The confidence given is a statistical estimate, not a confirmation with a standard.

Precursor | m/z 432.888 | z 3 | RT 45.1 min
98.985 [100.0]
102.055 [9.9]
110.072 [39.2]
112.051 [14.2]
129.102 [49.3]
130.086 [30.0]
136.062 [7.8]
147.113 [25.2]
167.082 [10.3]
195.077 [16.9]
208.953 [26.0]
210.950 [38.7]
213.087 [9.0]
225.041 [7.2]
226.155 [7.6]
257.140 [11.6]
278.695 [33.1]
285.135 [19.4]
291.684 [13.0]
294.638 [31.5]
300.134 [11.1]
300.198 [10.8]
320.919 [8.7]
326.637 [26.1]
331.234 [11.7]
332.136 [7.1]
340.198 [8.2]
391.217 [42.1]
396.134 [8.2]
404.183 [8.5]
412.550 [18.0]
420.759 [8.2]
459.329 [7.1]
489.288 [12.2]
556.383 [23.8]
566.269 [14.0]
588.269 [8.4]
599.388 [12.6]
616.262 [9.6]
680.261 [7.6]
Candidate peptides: no reliable match

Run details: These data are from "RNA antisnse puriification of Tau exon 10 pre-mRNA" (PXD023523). The sample material stems from Homo sapiens. The sample: strain: SH-SY5Y; material: cells; genotype: stably expressing Tau minigene; treatment: Tau minigene pre-mRNA probe pull-down; extract: RNA antisense purification after UV crosslinking. Proteins were cut into peptides with trypsin. Instrument: Q Exactive HF (fragmentation by HCD).